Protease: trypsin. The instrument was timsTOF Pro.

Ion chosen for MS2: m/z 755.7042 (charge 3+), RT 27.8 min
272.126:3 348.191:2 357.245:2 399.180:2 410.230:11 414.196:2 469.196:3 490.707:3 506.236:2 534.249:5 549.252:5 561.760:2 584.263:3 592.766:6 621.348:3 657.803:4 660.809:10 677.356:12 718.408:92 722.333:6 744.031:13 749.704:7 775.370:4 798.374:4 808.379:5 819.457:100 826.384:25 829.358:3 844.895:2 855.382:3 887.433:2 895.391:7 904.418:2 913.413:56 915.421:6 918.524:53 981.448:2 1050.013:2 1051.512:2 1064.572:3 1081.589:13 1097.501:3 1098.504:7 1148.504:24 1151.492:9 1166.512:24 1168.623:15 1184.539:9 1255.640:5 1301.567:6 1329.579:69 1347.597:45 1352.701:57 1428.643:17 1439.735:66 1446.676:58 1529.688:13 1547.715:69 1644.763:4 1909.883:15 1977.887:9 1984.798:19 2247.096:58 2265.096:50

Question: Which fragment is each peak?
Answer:
- y(3), 357.245
- y(7)^2, 410.230
- b(11)^2, 549.252
- b(12)^2, 592.766
- y(6), 718.408
- p-18^3, 749.704
- b(8)-18, 808.379
- y(7), 819.457
- b(8), 826.384
- b(17)^2, 904.418
- b(9), 913.413
- y(8), 918.524
- y(9)-17, 1064.572
- y(9), 1081.589
- b(11), 1097.501
- b(12)-18, 1166.512
- y(10), 1168.623
- b(12), 1184.539
- y(11), 1255.640
- b(13)-18, 1329.579
- b(13), 1347.597
- y(12), 1352.701
- b(14)-18, 1428.643
- y(13), 1439.735
- b(14), 1446.676
- b(15)-18, 1529.688
- b(15), 1547.715
- b(16), 1644.763

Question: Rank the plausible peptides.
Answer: GIGHC(cam)TTVSPSSYVTPYTPLK (prob. 99%)

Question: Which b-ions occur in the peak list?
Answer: b8, b9, b11, b12, b13, b14, b15, b16 and b17.